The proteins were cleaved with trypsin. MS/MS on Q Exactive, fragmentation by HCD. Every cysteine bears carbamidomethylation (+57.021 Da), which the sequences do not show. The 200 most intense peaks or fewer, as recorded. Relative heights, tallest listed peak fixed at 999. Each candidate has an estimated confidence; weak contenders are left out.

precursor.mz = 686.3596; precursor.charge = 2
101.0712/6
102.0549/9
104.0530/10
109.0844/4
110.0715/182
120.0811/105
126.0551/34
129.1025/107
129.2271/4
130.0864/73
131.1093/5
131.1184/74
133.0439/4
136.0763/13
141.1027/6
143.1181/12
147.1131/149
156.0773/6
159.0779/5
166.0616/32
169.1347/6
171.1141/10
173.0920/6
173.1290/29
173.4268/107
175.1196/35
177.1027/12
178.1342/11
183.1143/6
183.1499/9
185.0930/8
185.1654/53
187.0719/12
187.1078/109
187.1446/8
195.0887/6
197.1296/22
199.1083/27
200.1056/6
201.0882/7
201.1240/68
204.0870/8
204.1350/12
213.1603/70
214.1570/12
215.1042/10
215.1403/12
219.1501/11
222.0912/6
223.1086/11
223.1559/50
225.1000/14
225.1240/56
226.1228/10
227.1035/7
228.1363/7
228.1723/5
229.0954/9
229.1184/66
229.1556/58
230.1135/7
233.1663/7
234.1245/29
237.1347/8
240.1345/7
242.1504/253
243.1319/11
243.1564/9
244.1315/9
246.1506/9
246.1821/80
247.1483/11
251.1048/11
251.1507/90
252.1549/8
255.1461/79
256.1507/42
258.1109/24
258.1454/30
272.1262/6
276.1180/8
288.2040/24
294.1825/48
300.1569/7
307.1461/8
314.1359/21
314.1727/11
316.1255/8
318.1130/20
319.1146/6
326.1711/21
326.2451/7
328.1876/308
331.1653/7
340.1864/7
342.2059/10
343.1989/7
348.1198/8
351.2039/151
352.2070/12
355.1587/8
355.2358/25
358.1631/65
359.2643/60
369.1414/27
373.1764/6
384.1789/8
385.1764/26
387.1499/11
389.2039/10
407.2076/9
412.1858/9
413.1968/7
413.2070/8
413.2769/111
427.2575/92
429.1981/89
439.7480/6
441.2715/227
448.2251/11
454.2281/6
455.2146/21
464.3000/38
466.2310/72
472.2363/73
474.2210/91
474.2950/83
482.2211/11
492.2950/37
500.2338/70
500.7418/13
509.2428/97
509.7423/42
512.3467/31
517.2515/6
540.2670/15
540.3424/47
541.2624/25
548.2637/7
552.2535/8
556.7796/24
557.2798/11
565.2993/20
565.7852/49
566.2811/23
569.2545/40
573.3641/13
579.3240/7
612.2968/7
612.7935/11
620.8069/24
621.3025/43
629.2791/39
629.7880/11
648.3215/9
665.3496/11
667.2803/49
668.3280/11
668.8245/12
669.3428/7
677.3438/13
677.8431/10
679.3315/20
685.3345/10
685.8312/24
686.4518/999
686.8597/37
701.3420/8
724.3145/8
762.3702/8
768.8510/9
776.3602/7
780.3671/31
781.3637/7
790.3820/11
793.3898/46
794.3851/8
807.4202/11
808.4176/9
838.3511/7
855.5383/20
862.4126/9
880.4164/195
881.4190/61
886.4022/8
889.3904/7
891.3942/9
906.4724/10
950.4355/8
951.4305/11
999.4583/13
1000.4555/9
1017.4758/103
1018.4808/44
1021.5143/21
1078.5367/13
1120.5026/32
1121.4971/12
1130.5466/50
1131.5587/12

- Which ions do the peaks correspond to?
  immonium Q	101.0712
immonium H	110.0715
immonium F	120.0811
y1-H2O	129.1025
y1-NH3	130.0864
y1	147.1131
a2	214.1570
b2-NH3	225.1240
b2	242.1504
b2 isotope	243.1564
internal VDG	272.1262
y2	294.1825
internal SNN	316.1255
y3	351.2039
y3 isotope	352.2070
b3	355.2358
y4-H2O	448.2251
a4	464.3000
y4	466.2310
b4	492.2950
y9-H2O²⁺	500.2338
y9²⁺	509.2428
y9²⁺ isotope	509.7423
y10-H2O²⁺	556.7796
y10-H2O²⁺ isotope	557.2798
y5	565.2993
y10²⁺	565.7852
b5	579.3240
y11-H2O²⁺	620.8069
y11-NH3²⁺	621.3025
y7-NH3	776.3602
b7-NH3	790.3820
y7	793.3898
b7	807.4202
b7 isotope	808.4176
y8-H2O	862.4126
y8	880.4164
y8 isotope	881.4190
y9-H2O	999.4583
y9-H2O isotope	1000.4555
y9	1017.4758
y9 isotope	1018.4808
b9	1021.5143
b10	1078.5367

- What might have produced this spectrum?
  LQLHSNNVDGFK
Estimated confidence: 0.99

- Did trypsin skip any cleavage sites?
  Zero missed sites.

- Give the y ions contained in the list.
  y1, y2, y3, y4, y5, y7, y8, y9 and y10.

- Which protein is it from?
  Probable inactive beta-glucosidase 25 (BGLU25, O82772), residues 372 to 383; it is shared, with other genes numbering 1.